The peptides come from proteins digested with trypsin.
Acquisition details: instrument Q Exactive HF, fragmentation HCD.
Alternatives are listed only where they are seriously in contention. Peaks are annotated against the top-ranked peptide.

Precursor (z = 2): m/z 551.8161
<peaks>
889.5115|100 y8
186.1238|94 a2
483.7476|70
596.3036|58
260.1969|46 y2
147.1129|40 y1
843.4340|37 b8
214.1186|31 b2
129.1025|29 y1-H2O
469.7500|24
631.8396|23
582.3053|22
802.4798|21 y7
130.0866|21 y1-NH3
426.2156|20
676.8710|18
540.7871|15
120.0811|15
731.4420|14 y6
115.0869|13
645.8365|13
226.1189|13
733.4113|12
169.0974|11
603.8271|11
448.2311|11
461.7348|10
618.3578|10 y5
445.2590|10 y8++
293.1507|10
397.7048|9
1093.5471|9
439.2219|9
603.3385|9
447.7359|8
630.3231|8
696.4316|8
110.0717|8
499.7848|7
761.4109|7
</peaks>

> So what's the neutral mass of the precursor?
1101.618 Da. Working: subtract the proton mass 1.00728 from the m/z, then multiply by 2.

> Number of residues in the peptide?
A total of 10 residues.

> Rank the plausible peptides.
NVSALSRDIK
Estimated confidence: very high

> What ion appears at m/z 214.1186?
At m/z 214.1186: b2, corresponding to the first 2 residues (NV), charge 1+.

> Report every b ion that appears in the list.
b2 and b8.

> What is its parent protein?
V-type proton ATPase catalytic subunit A (Atp6v1a, P50516), residues 123 to 132.

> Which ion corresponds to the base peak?
Assignment for m/z 889.5115: y8, i.e. the last 8 residues (SALSRDIK), charge 1+.